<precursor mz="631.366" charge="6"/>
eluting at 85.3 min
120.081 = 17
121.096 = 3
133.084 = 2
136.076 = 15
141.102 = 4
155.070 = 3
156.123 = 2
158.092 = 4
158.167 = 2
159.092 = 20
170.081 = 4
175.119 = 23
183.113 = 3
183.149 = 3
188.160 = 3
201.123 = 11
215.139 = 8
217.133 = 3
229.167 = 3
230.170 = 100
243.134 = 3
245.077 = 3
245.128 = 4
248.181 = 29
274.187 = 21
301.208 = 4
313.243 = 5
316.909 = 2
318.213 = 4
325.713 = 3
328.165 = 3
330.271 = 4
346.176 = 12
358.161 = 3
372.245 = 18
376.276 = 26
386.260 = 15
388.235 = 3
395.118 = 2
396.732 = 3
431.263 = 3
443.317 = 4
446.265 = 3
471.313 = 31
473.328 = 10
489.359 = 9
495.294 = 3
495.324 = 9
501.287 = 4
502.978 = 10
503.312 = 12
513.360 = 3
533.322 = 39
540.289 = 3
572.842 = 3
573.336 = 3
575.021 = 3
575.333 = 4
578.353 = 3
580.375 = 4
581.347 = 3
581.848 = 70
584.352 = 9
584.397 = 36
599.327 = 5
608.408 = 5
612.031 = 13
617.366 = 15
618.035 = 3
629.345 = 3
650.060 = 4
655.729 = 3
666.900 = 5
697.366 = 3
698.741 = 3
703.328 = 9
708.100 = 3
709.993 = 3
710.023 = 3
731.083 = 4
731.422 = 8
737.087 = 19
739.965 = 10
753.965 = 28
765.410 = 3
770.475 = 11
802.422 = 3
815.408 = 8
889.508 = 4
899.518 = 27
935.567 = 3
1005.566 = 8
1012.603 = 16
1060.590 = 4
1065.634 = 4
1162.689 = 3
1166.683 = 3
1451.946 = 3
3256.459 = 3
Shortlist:
1. [TMT6plex]-AAVLWELHK[TMT6plex]PFTIEDIEVAPPK[TMT6plex]AHEVR	0.99
PTMs: a TMT 6/10/11-plex tag on the N-terminus, a TMT 6/10/11-plex tag on K9 and a TMT 6/10/11-plex tag on K22 | Molecular formula: C168[13C]12H283N40[15N]3O45 | Explained intensity: 69% | Backbone bonds with an ion: 22 of 26 | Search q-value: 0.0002 | Neutral mass: 3782.152 Da | Residues the ladder does not order: P10-F11, P21-A23, H24-E25
Ion assignments:
120.08	imm. F
158.09	y1-NH3
159.09	imm. W
175.12	y1
215.14	int. TI
217.13	int. PF-CO
230.17	whole tag
243.13	int. EL
245.08	int. ED
245.13	int. PF
274.19	y2
301.21	b1
328.17	int. PFT-H2O
346.18	int. PFT
358.16	int. IED
372.25	b2
388.24	y8^3+
443.32	a3
471.31	b3
495.32	int. HK[TMT6plex]
502.98	b9^3+
503.31	b9^3+ M+1
533.32	y7^2+
540.29	y4
572.84	y8-H2O^2+
573.34	y8-NH3^2+
575.33	b8^2+
581.85	y8^2+
584.35	b11^3+
584.40	b4
608.41	int. LHK[TMT6plex]
617.37	y9^2+
618.04	b12^3+
655.73	b13^3+
666.90	y10^2+
698.74	b14^3+
703.33	int. PFTIED
731.42	y11^2+
737.09	b15^3+
753.97	b9^2+
770.48	b5
889.51	int. PPK[TMT6plex]AHE
899.52	b6
1012.60	b7
1065.63	y7
1162.69	y8

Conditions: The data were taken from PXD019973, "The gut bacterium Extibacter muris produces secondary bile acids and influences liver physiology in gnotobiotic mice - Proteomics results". Sampled organism(s): Mus musculus. Experimental condition: material: liver. Proteolytic enzyme: trypsin. Instrument used: Q Exactive HF.